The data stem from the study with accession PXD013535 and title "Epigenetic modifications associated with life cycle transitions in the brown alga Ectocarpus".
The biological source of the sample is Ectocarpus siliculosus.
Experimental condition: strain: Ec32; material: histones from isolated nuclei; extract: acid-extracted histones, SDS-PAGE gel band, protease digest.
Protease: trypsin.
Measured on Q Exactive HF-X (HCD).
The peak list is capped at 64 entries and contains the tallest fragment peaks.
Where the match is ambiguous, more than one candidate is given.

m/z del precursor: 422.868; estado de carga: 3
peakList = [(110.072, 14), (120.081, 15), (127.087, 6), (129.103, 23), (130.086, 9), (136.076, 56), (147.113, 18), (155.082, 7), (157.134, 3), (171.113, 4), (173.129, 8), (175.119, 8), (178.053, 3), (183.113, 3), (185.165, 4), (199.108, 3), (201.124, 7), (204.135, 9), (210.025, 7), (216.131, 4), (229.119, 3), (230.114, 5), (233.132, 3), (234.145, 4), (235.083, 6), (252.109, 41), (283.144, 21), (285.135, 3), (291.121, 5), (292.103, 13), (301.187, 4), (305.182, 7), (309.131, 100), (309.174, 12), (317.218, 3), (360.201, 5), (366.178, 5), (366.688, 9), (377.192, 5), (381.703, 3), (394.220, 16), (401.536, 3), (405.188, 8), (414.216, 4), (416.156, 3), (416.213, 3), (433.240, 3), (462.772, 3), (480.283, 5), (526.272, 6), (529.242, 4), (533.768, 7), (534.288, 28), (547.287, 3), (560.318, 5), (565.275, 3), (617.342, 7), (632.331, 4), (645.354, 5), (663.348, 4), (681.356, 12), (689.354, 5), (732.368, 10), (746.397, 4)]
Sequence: M[Oxidation]IDEHVHVDR
Chance of being right: 90%
Modified residues: oxidation on M1
Matched intensity: 6%
From protein: NADH dehydrogenase [ubiquinone] 1 beta subcomplex subunit 9 (Esi_0148_0062, D8LFF1)
Residues: 84-93
Protein's organism: Ectocarpus siliculosus
Fragment ions: imm H 110.07, y_1 175.12, a_2 233.13, y_6++ 381.70, precursor-CH4SO+++ 401.54, y_4 526.27
Likely also present: IDHYLGK [z=2] - y_1 147.11, y_2 204.14, b_2 229.12, y_3 317.22, b_3 366.18, y_4 480.28, b_4 529.24, y_5 617.34, y_6 732.37